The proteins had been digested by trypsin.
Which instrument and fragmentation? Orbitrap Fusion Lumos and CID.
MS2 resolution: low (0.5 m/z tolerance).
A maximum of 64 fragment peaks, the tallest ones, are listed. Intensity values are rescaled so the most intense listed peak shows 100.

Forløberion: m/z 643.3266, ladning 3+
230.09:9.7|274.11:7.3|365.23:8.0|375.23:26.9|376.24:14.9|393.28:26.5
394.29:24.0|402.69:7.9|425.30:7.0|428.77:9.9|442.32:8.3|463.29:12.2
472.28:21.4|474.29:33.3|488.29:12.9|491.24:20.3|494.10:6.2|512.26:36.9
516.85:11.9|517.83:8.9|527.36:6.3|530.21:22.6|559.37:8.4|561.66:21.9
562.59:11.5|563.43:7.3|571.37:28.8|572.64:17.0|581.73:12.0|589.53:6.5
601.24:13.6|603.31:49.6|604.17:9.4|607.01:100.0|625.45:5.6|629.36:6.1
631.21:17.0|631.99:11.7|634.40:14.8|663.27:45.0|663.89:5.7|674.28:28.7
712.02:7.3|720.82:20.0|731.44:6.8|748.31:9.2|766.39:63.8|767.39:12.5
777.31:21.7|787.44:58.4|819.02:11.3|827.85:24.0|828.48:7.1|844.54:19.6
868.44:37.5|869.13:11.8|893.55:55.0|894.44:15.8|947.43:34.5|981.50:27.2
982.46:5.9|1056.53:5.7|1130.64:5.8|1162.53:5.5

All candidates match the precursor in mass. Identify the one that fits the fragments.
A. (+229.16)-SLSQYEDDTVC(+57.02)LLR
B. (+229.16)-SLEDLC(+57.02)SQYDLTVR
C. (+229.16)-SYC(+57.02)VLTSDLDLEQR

Best fit: B
b and y ions matched in the spectrum: 2 for A, 14 for B and 1 for C.

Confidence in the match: 99%
Peaks accounted for: y2 at 274.11, y3 at 375.23, b6++ at 474.29, y4 at 488.29, y8++ at 491.24, b3 at 559.37, y9++ at 571.37, b8++ at 581.73, y5 at 603.31, y5 M+1 at 604.17, b9++ at 663.27, b4 at 674.28, b10-H2O++ at 712.02, b10++ at 720.82, y6-H2O at 748.31, y6 at 766.39, y6 M+1 at 767.39, b11++ at 777.31, b5 at 787.44, b12-H2O++ at 819.02, b12++ at 827.85, b13-H2O++ at 868.44, b6 at 947.43, y8 at 981.50, y8 M+1 at 982.46, b8 at 1162.53